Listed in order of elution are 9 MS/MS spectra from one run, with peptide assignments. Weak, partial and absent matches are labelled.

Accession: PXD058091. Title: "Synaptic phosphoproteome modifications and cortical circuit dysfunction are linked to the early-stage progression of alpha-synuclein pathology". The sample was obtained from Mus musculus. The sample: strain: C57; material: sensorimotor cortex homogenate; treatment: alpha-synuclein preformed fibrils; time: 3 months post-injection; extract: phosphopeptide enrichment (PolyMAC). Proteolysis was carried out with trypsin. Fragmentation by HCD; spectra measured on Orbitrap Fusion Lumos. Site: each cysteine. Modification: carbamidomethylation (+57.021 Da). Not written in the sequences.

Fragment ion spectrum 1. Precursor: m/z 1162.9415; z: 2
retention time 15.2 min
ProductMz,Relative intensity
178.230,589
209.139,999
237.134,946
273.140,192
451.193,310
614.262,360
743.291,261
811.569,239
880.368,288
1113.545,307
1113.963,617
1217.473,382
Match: HVTSNAS(ph)DSESSYHEYGCSK
Match confidence: 30%
Competing matches: HVTS(ph)NASDSESSYHEYGCSK (30%); HVT(ph)SNASDSESSYHEYGCSK (15%); HVTSNASDS(ph)ESSYHEYGCSK (5%); none of these (20%)
Too few site-determining ions to place the modification firmly.
Peak identities for the first candidate: 209.139 (a(2)), 237.134 (b(2)), 451.193 (y(4)), 614.262 (y(5)), 743.291 (y(6)), 880.368 (y(7)), 1113.963 (prec-H3PO4^2), 1217.473 (y(10))

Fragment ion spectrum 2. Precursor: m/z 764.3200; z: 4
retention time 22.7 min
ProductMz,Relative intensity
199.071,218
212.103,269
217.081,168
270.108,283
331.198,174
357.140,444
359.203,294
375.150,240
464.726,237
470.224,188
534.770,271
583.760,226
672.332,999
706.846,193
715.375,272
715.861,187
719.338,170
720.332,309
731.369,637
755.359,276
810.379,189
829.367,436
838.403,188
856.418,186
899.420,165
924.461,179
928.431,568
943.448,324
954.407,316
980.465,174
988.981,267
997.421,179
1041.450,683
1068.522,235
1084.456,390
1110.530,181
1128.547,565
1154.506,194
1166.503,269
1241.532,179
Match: QET(ph)PDHPKEGASSSEPNVSDYNSDNAAK
Match confidence: 25%
Competing matches: QETPDHPKEGASSS(ph)EPNVSDYNSDNAAK (15%); QETPDHPKEGASS(ph)SEPNVSDYNSDNAAK (10%); QETPDHPKEGAS(ph)SSEPNVSDYNSDNAAK (10%); none of these (40%)
Too few site-determining ions to place the modification firmly.
Peak identities for the first candidate: 583.760 (y(11)-NH3^2), 719.338 (y(7)), 997.421 (y(9)), 1084.456 (y(10)), 1166.503 (y(11)-NH3)

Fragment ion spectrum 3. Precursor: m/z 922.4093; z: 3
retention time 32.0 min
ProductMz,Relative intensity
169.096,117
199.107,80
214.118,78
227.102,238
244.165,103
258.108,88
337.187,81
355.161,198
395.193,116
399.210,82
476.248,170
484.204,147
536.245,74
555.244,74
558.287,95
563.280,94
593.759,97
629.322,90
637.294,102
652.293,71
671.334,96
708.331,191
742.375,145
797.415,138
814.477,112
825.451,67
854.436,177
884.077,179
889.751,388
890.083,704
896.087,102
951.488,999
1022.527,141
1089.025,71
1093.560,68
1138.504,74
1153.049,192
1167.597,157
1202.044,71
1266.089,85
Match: RTGESARS(ph)EDDAASGEHDIQIEGVR
Match confidence: 20%
Competing matches: RTGES(ph)ARSEDDAASGEHDIQIEGVR (20%); RT(ph)GESARSEDDAASGEHDIQIEGVR (15%); none of these (45%)
Too few site-determining ions to place the modification firmly.
Peak identities for the first candidate: 536.245 (b(10)-H3PO4^2), 593.759 (b(11)-H3PO4^2), 814.477 (y(7)), 889.751 (prec-H3PO4^3), 890.083 (prec-H3PO4^3 iso1)

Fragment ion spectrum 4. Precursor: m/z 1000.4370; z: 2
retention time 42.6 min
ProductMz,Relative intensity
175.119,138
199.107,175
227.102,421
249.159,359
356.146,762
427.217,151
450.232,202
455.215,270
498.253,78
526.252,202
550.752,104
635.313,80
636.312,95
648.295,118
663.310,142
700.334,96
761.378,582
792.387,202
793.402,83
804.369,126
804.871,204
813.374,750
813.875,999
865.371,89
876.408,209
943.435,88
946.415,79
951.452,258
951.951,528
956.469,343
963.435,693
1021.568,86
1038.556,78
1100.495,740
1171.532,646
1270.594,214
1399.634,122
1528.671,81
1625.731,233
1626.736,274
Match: YLPEEVAHSDIS(ph)ETSSR
Match confidence: 95%
Competing matches: nothing close
Modified residues: phosphorylation on S12 | Explained intensity: 84% | Protein: Glutamate receptor ionotropic, NMDA 2A (Grin2a, P35436) | Taxon: Mus musculus
Peak identities: 175.119 (y(1)), 199.107 (internal PE-CO), 227.102 (internal PE), 249.159 (a(2)), 356.146 (internal PEE), 450.232 (y(4)), 455.215 (internal PEEV), 526.252 (internal PEEVA), 550.752 (y(10)-H3PO4^2), 648.295 (y(6)-H3PO4), 663.310 (internal PEEVAH), 700.334 (y(13)-H3PO4^2), 761.378 (y(7)-H3PO4), 813.374 (y(15)-H3PO4^2), 813.875 (y(15)-H3PO4^2 iso1), 876.408 (y(8)-H3PO4), 951.452 (prec-H3PO4^2), 951.951 (prec-H3PO4^2 iso1), 963.435 (y(9)-H3PO4), 1100.495 (y(10)-H3PO4), 1171.532 (y(11)-H3PO4), 1270.594 (y(12)-H3PO4), 1399.634 (y(13)-H3PO4), 1528.671 (y(14)-H3PO4), 1625.731 (y(15)-H3PO4), 1626.736 (y(15)-H3PO4 iso1)

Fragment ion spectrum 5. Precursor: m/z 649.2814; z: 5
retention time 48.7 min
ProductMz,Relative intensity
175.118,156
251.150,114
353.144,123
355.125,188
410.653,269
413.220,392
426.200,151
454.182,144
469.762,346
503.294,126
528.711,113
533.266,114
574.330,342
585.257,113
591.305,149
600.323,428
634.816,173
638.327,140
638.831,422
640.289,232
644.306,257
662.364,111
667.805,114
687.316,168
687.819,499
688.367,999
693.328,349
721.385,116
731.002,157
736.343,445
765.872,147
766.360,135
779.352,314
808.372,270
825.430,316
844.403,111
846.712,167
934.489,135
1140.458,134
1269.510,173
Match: KS(ph)HSANDSEEFFREDDSGADLHNATNLR
Match confidence: 45%
Competing matches: KSHS(ph)ANDSEEFFREDDSGADLHNATNLR (45%); KSHSANDS(ph)EEFFREDDSGADLHNATNLR (10%)
Too few site-determining ions to place the modification firmly.
Peak identities for the first candidate: 175.118 (y(1)), 251.150 (internal LH), 353.144 (b(6)^2), 410.653 (b(7)^2), 413.220 (y(7)^2), 469.762 (y(8)^2), 503.294 (y(4)), 574.330 (y(5)), 591.305 (y(11)^2), 634.816 (y(12)^2), 644.306 (y(17)^3), 688.367 (y(6)), 693.328 (y(18)^3), 736.343 (y(19)^3), 779.352 (y(20)^3), 808.372 (y(21)^3), 825.430 (y(7)), 846.712 (y(22)^3), 1269.510 (b(22)-NH3^2)

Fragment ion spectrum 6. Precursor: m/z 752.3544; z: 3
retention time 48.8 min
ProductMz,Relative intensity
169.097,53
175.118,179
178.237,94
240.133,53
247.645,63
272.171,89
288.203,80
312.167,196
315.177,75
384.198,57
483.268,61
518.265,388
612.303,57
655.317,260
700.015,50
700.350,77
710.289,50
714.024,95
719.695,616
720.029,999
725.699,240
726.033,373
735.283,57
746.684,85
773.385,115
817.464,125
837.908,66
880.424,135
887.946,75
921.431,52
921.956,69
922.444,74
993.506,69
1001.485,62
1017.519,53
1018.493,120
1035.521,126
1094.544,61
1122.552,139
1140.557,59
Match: SARS(ph)VEGPGGLEPSLDEYRR
Match confidence: 98%
Competing matches: nothing close
Modified residues: phosphorylation on S4 | Explained intensity: 65% | Protein: Protein FAM171A2 (Fam171a2, A2A699) | Taxon: Mus musculus
Peak identities: 175.118 (y(1)), 247.645 (y(3)^2), 312.167 (y(4)^2), 315.177 (b(3)), 384.198 (b(4)-H3PO4), 483.268 (b(5)-H3PO4), 518.265 (y(8)^2), 612.303 (b(6)-H3PO4), 710.289 (b(6)), 719.695 (prec-H3PO4^3), 720.029 (prec-H3PO4^3 iso1), 746.684 (prec-NH3^3), 773.385 (y(14)^2), 837.908 (y(15)^2), 880.424 (b(10)-H3PO4), 921.956 (y(17)-H3PO4^2), 993.506 (b(11)-H3PO4), 1017.519 (y(8)-H2O), 1018.493 (y(8)-NH3), 1035.521 (y(8)), 1122.552 (b(12)-H3PO4)

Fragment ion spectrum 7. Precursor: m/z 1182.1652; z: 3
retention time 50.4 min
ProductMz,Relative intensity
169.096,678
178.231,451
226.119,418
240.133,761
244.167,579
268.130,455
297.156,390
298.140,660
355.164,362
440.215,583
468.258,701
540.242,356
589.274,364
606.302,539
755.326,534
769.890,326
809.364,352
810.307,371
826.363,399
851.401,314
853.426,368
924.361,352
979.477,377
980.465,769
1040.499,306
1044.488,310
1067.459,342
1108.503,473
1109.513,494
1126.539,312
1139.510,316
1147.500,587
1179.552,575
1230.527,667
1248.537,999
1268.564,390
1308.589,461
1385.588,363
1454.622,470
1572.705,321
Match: GEGSSSLHASSFTPGTSPTSVSSLDEDSDSS(ph)PSHK
Match confidence: 35%
Competing matches: GEGSSSLHASSFTPGTSPTSVSSLDEDS(ph)DSSPSHK (5%); GEGSSSLHASSFTPGTSPTSVSSLDEDSDS(ph)SPSHK (5%); none of these (55%)
Too few site-determining ions to place the modification firmly.
Peak identities for the first candidate: 226.119 (y(4)-NH3^2), 440.215 (internal PGTSP), 468.258 (y(4)), 755.326 (b(8)), 826.363 (b(9)), 924.361 (y(8)), 1147.500 (b(12)), 1230.527 (b(13)-H2O), 1248.537 (b(13)), 1385.588 (y(13)-H3PO4), 1572.705 (b(17)-H2O)

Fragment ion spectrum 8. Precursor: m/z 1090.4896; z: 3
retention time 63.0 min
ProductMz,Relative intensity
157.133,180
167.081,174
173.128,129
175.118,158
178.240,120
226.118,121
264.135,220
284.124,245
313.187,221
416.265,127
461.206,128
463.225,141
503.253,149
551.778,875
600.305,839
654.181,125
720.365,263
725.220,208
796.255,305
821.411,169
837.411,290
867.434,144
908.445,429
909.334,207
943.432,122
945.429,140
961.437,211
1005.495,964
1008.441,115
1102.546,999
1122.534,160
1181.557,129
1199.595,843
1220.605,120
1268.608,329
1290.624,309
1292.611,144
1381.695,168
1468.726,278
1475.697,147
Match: AIQAGCSQEEDSVSLQSLS(ph)PPPSTGSLSNSR
Match confidence: 70%
Competing matches: AIQAGCSQEEDSVSLQS(ph)LSPPPSTGSLSNSR (10%); none of these (20%)
Too few site-determining ions to place the modification firmly.
Protein: Disks large-associated protein 4 (Dlgap4, B1AZP2) | Taxon: Mus musculus
Peak identities for the first candidate: 157.133 (a(2)), 175.118 (y(1)), 313.187 (b(3)), 463.225 (y(4)), 503.253 (y(10)^2), 551.778 (y(11)^2), 600.305 (y(12)^2), 720.365 (y(7)), 821.411 (y(8)), 908.445 (y(9)), 1005.495 (y(10)), 1102.546 (y(11)), 1199.595 (y(12)), 1381.695 (y(14)-H3PO4), 1468.726 (y(15)-H3PO4)

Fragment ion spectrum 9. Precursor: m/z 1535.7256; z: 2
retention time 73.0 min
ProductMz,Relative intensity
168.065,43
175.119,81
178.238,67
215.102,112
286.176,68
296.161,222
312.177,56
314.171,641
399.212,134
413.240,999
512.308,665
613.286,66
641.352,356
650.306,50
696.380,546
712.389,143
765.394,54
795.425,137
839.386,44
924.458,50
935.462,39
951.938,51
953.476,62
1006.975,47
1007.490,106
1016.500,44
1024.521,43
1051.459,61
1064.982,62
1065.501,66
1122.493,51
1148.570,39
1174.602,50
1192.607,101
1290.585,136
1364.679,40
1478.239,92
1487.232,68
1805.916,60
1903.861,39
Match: (ac)-ATVVVEATEPEPSGSIGNPAASTS(ph)PSLSHR
Match confidence: 95%
Competing matches: nothing close
Modified residues: acetylation on the N-terminus and phosphorylation on S24 | Explained intensity: 83% | Protein: Microtubule-associated protein 1B (Map1b, P14873) | Taxon: Mus musculus
Peak identities: 175.119 (y(1)), 215.102 (b(2)), 286.176 (a(3)), 296.161 (b(3)-H2O), 312.177 (y(2)), 314.171 (b(3)), 399.212 (y(3)), 413.240 (b(4)), 512.308 (b(5)), 641.352 (b(6)), 696.380 (y(6)), 712.389 (b(7)), 765.394 (y(7)-H3PO4), 795.425 (b(8)-H2O), 924.458 (b(9)-H2O), 951.938 (y(19)^2), 953.476 (y(9)-H3PO4), 1024.521 (y(10)-H3PO4), 1051.459 (y(9)), 1064.982 (y(21)^2), 1122.493 (y(10)), 1192.607 (y(12)-H3PO4), 1290.585 (y(12))